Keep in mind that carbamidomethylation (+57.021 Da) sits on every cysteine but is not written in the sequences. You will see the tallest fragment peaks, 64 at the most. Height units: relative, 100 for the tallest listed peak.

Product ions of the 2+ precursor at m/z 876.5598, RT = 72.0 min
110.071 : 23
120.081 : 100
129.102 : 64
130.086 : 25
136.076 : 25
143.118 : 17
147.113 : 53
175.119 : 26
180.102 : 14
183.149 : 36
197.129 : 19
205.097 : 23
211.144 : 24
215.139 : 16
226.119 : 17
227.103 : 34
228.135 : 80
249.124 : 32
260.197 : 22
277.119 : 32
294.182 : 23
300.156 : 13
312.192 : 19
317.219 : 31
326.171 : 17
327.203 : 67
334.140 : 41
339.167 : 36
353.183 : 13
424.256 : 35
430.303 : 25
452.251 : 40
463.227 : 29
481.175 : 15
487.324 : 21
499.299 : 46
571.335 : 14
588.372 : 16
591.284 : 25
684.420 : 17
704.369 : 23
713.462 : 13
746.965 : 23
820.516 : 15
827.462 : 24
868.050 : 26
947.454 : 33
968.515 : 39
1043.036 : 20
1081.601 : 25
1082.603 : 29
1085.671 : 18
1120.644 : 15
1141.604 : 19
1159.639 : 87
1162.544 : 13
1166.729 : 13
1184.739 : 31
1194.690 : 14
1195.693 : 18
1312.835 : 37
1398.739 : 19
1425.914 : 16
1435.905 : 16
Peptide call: INVIKVVREITGLGLK
P(correct): 99%
Mods: none
Calculated mass: 1751.1033 Da
Bond coverage: 11 of 15
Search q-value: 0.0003
Species: Dehalobacter restrictus
Order not shown by the fragments: I1-N2, V7-I10
Labelled peaks:
228.135 b_2
327.203 b_3
129.102 y_1-H2O
147.113 y_1
1312.835 y_12
317.219 y_3
1184.739 y_11
868.050 p-NH3 2+
430.303 y_4
130.086 y_1-NH3
746.965 b_14 2+
260.197 y_2
487.324 y_5
1085.671 y_10
588.372 y_6
1425.914 y_13
1435.905 b_13
713.462 y_13 2+
1166.729 y_11-H2O
Probably co-isolated: GIPITLPEVPAQESVIFHAGTALSQGGELQSSGGR, charge 4, m/z 876.71; its peaks: y_1 175.119, y_5 463.227, y_6 591.284, y_7 704.369, y_10 947.454, y_12 1162.544

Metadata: enzyme=trypsin. How were the spectra acquired? On Orbitrap Exploris 480, using HCD.